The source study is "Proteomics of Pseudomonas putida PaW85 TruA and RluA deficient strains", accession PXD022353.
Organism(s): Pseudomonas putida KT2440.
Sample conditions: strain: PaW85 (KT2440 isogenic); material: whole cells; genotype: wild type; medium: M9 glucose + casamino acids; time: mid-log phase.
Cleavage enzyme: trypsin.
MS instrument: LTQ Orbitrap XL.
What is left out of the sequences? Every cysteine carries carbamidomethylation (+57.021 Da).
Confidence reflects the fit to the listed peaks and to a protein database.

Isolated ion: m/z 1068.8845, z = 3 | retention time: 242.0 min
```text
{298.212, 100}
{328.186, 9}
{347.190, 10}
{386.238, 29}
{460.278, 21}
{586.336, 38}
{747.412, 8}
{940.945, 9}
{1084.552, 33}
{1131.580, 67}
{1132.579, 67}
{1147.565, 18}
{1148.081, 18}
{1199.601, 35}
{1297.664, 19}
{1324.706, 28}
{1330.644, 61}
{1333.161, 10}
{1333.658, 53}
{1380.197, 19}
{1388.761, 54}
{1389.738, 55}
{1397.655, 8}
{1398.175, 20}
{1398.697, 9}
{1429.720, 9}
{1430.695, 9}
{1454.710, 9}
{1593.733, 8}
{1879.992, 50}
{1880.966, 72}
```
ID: ALLLENGSIIKDGPPEQVMDYYNALIAEK (good)
Mods: none
Elemental formula: C144H230N34O46S
Share of listed intensity explained: 32%
Species: Pseudomonas putida
Observed mass: 3203.632 Da
Interpreted peaks:
b3: 298.212
y3: 347.190
y4: 460.278
y16++: 940.945
y9: 1084.552
y20++: 1147.565
y10: 1199.601
y11: 1330.644
y24++: 1333.161
y12: 1429.720